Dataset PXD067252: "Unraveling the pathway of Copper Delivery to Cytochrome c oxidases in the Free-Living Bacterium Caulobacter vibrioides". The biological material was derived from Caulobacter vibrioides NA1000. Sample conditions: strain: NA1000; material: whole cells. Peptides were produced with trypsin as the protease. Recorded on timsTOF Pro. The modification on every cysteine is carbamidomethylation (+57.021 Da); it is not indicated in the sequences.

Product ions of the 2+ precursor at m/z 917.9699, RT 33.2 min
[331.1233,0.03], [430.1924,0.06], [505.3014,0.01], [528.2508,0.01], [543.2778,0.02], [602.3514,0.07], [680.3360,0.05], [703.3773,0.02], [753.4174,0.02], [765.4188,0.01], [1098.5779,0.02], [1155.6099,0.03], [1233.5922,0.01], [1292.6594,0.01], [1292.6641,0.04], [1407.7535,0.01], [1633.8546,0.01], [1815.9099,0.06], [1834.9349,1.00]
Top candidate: NSEVIHGGLYYPTGSLK
Confidence: almost certain
Error: -0.5 ppm
Share of listed intensity explained: 93%
Backbone bonds with an ion: 9 of 16
Protein's organism: Caulobacter vibrioides
Order taken from the database: N1-S2, G8-Y10, T13-K17
Fragment assignments: b3 at 331.12, b4 at 430.19, y5 at 505.30, b5 at 543.28, y6 at 602.35, b6 at 680.34, y13^2 at 703.38, y7 at 765.42, y10 at 1098.58, y11 at 1155.61, b11 at 1233.59, y12 at 1292.66, y15 at 1633.85, p at 1834.93